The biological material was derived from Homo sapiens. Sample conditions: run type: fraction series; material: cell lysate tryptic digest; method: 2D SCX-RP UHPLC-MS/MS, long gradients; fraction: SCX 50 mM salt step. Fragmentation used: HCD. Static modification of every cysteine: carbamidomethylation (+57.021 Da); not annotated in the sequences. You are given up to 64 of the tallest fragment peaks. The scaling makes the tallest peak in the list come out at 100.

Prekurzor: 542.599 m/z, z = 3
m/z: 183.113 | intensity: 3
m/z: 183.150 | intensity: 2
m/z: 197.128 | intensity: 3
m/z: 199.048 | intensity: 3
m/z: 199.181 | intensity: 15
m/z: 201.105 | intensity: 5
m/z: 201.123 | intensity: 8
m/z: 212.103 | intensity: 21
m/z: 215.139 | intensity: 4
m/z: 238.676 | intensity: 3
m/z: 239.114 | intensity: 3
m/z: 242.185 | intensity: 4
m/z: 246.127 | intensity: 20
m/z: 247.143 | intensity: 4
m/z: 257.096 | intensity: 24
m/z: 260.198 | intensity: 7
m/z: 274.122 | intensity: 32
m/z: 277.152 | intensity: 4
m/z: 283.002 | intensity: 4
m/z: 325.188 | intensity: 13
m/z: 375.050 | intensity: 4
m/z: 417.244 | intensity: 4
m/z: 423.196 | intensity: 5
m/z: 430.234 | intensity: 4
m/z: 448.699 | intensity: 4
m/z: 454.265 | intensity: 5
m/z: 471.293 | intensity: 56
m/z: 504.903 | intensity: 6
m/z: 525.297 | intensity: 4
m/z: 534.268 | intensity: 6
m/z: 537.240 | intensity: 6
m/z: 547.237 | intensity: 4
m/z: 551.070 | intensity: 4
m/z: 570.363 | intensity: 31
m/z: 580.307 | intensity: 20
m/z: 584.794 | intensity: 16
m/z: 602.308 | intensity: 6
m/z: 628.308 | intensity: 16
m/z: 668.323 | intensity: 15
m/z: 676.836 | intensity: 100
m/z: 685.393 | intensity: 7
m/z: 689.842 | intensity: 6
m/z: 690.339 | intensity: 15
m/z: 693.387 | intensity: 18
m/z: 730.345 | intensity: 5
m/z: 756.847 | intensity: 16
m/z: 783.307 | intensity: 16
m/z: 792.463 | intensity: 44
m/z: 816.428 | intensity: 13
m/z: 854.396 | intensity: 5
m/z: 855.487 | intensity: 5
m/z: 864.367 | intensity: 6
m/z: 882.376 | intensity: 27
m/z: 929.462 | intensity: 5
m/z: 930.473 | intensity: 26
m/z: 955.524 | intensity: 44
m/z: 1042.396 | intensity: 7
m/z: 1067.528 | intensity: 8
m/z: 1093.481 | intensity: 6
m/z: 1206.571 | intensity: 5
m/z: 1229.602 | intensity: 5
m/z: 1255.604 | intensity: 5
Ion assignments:
y2 260.198
y4 471.293
y5 570.363
y6 685.393
y7 816.428
y8 930.473
y9 1067.528
y9^2 534.268
y10^2 584.794
y11 1255.604
y11^2 628.308
y12^2 676.836
y13^2 756.847
y13^3 504.903
b2 274.122
y2-H2O 242.185
y4-NH3 454.265
y12-NH3^2 668.323
a2 246.127
int(VP) 197.128
int(PN) 212.103
int(TH) 239.114
int(PNI) 325.188
int(PSTH) 423.196
int(PSTHN) 537.240
Rank 1: ICPSTHNMDVPNIK [very high]
Formula: C68H112N20O22S2
Calculated mass: 1624.7701 Da
Explained intensity: 55%
Precursor neutral mass: 1624.775 Da
Order not shown by the fragments: P11-N12, I13-K14